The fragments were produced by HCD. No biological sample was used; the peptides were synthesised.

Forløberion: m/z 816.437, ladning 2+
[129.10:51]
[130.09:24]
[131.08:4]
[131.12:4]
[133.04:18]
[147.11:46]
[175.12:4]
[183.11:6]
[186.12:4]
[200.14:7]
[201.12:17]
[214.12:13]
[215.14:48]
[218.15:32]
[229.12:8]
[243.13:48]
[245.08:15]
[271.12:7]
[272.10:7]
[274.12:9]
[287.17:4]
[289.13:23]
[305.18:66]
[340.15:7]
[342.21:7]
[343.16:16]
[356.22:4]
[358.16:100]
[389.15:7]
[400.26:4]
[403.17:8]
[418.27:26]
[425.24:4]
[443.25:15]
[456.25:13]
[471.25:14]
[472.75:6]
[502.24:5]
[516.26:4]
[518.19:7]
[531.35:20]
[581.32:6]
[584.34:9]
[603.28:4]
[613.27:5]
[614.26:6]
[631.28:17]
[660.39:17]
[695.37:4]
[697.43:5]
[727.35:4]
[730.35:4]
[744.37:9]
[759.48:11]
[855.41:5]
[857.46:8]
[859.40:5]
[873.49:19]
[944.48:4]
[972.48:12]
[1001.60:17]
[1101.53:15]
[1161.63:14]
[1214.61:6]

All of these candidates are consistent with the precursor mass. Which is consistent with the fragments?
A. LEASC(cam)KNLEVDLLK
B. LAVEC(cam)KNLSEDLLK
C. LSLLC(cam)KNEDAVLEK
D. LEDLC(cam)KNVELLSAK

Result: D, LEDLC(cam)KNVELLSAK.

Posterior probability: 99%
Ion assignments:
147.11,y1 +K
218.15,y2 +A
305.18,y3 +S
418.27,y4 +L
531.35,y5 +L
660.39,y6 +E
1001.60,y9 +KNV
1161.63,y10 +C(cam)
581.32,y10²⁺
695.37,y12²⁺ +DL
243.13,b2 +LE
358.16,b3 +D
471.25,b4 +L
972.48,b8
1101.53,b9 +E
1214.61,b10 +L
129.10,y1-H2O
130.09,y1-NH3
200.14,y2-H2O
201.12,y2-NH3
287.17,y3-H2O
400.26,y4-H2O
340.15,b3-H2O
613.27,b5-H2O
855.41,b7-H2O
215.14,a2
443.25,a4
186.12,internal-NV-CO
214.12,internal-NV
229.12,internal-DL
245.08,internal-ED
274.12,internal-LC(cam)
289.13,internal-C(cam)K
343.16,internal-NVE
389.15,internal-DLC(cam)
403.17,internal-C(cam)KN
456.25,internal-NVEL
502.24,internal-C(cam)KNV
516.26,internal-LC(cam)KN
133.04,imm(C(cam))